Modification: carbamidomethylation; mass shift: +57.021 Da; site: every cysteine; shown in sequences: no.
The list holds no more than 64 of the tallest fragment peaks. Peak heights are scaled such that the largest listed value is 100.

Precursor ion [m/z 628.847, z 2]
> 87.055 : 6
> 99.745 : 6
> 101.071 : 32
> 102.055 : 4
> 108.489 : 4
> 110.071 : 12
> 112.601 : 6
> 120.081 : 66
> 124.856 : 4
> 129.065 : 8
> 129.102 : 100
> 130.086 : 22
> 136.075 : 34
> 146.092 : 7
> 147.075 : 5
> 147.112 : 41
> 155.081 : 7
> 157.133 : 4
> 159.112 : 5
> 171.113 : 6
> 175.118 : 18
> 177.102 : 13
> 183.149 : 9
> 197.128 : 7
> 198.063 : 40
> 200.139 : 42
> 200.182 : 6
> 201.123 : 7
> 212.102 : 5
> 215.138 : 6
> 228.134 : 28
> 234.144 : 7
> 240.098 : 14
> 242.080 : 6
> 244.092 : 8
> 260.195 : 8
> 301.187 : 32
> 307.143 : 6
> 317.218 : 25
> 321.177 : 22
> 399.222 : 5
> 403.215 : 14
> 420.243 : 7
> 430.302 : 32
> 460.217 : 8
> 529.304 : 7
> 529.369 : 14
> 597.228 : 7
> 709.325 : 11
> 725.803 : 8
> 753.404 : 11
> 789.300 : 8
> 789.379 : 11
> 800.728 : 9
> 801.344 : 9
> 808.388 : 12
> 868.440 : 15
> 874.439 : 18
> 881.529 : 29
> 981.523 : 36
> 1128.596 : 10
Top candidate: KFLDGIYVSSK
Estimated probability: 99%
Elemental formula: C59H93N13O17; Intensity explained: 39%; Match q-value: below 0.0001; Observed mass: 1255.679 Da; Order not shown by the fragments: D4-Y7
Ion assignments:
> 87.055 : 6 (unknown)
> 99.745 : 6 (unknown)
> 101.071 : 32 (unknown)
> 102.055 : 4 (unknown)
> 108.489 : 4 (unknown)
> 110.071 : 12 (unknown)
> 112.601 : 6 (unknown)
> 120.081 : 66 (Imm-F)
> 124.856 : 4 (unknown)
> 129.065 : 8 (unknown)
> 129.102 : 100 (y1-H2O)
> 130.086 : 22 (y1-NH3)
> 136.075 : 34 (Imm-Y)
> 146.092 : 7 (unknown)
> 147.075 : 5 (unknown)
> 147.112 : 41 (y1)
> 155.081 : 7 (unknown)
> 157.133 : 4 (unknown)
> 159.112 : 5 (unknown)
> 171.113 : 6 (unknown)
> 175.118 : 18 (unknown)
> 177.102 : 13 (unknown)
> 183.149 : 9 (unknown)
> 197.128 : 7 (unknown)
> 198.063 : 40 (unknown)
> 200.139 : 42 (unknown)
> 200.182 : 6 (unknown)
> 201.123 : 7 (unknown)
> 212.102 : 5 (unknown)
> 215.138 : 6 (unknown)
> 228.134 : 28 (unknown)
> 234.144 : 7 (y2)
> 240.098 : 14 (unknown)
> 242.080 : 6 (unknown)
> 244.092 : 8 (unknown)
> 260.195 : 8 (unknown)
> 301.187 : 32 (unknown)
> 307.143 : 6 (unknown)
> 317.218 : 25 (unknown)
> 321.177 : 22 (y3)
> 399.222 : 5 (int. LDGI)
> 403.215 : 14 (y4-NH3)
> 420.243 : 7 (y4)
> 430.302 : 32 (unknown)
> 460.217 : 8 (unknown)
> 529.304 : 7 (unknown)
> 529.369 : 14 (unknown)
> 597.228 : 7 (unknown)
> 709.325 : 11 (unknown)
> 725.803 : 8 (unknown)
> 753.404 : 11 (unknown)
> 789.300 : 8 (unknown)
> 789.379 : 11 (unknown)
> 800.728 : 9 (unknown)
> 801.344 : 9 (unknown)
> 808.388 : 12 (unknown)
> 868.440 : 15 (y8)
> 874.439 : 18 (unknown)
> 881.529 : 29 (unknown)
> 981.523 : 36 (y9)
> 1128.596 : 10 (y10)

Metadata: Biological source: Schistosoma mansoni. The sample: material: esophageal fragment of adult worm; time: adult, 45 days after mouse infection. Protease for the digest: trypsin. The data come from Q Exactive HF.